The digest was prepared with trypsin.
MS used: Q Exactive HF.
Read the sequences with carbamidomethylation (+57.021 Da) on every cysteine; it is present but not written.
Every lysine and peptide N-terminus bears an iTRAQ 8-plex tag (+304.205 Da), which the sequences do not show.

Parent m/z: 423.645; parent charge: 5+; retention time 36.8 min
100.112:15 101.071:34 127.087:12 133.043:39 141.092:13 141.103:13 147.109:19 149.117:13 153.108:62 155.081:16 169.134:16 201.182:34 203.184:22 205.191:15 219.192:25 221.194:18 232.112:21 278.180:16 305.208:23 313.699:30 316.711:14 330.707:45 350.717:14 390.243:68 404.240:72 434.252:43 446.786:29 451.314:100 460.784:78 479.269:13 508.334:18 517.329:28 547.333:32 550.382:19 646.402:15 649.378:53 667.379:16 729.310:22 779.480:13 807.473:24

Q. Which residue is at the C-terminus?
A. That is lysine (K).

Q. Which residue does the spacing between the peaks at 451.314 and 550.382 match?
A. The observed gap, 99.068, agrees with the residue mass of valine (V), 99.068.

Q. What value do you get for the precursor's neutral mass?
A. 2113.189 Da [(m/z − 1.00728) × 5].

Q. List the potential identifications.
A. {"RAQFILQGDACVK": "near certain"}

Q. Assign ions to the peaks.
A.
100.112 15 ?
101.071 34 imm(Q)
127.087 12 ?
133.043 39 imm(C(cam))
141.092 13 ?
141.103 13 ?
147.109 19 ?
149.117 13 ?
153.108 62 ?
155.081 16 ?
169.134 16 ?
201.182 34 ?
203.184 22 ?
205.191 15 ?
219.192 25 ?
221.194 18 ?
232.112 21 ?
278.180 16 ?
305.208 23 ?
313.699 30 ?
316.711 14 ?
330.707 45 b3^2+
350.717 14 ?
390.243 68 ?
404.240 72 b4^2+
434.252 43 ?
446.786 29 ?
451.314 100 y1
460.784 78 b5^2+
479.269 13 ?
508.334 18 ?
517.329 28 b6^2+
547.333 32 ?
550.382 19 y2
646.402 15 ?
649.378 53 ?
667.379 16 b9^2+
729.310 22 ?
779.480 13 a4
807.473 24 b4

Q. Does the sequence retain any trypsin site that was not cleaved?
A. It contains 1, located after R1.